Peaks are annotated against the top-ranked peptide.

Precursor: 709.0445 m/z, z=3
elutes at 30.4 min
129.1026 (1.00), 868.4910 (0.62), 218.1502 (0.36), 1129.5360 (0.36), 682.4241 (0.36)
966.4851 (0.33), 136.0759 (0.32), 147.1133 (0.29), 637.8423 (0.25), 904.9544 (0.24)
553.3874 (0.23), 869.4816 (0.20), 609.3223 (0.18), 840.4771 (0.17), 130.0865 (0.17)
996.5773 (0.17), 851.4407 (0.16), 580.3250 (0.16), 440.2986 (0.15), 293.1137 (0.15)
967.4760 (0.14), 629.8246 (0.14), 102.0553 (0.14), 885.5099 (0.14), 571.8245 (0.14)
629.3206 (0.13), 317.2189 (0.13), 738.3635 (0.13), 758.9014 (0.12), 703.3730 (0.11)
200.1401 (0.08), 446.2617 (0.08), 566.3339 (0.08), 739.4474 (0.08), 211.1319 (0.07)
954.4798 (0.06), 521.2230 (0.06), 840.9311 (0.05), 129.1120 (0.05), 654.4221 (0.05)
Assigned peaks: y1 (147.1133), y2 (218.1502), y3 (317.2189), y4 (446.2617), y5 (609.3223), y6 (738.3635), y7 (851.4407), y8 (966.4851), y9 (1129.5360), y10^2 (629.3206), b4 (440.2986), b5 (553.3874), b6 (682.4241), b7 (739.4474), b8 (868.4910), b9 (996.5773), b10^2 (580.3250), b11^2 (637.8423), b13^2 (758.9014), b15^2 (904.9544), b16^2 (954.4798), y1-H2O (129.1026), y1-NH3 (130.0865), y2-H2O (200.1401), b10-NH3^2 (571.8245), a1 (129.1120), parent-NH3^3 (703.3730), int. EY (293.1137), int. YDLE (521.2230), imm(E) (102.0553), imm(Y) (136.0759), y10^2 M+1 (629.8246)
Proposed peptide: RIGILEGEKYDLEYEVAK [almost certain]
Modified residues: none
Formula: C96H153N23O31
Error: +0.7 ppm
Share of listed intensity explained: 88%
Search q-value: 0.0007
Order taken from the database: R1-I4

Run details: In terms of species, the sample is from Periplaneta americana. Brain lysate in urea/thiourea buffer, TCEP/DTT reduction, trypsin digestion, desalting; EASY-nLC 1200 with PepMap C18 50 cm column, 60 min gradient; Q Exactive Plus Orbitrap, m/z 350-2000. Experimental condition: material: brain tissue; treatment: commercial pesticide (Laxman Rekha). The sample was digested using trypsin. Ion dissociation was performed by HCD.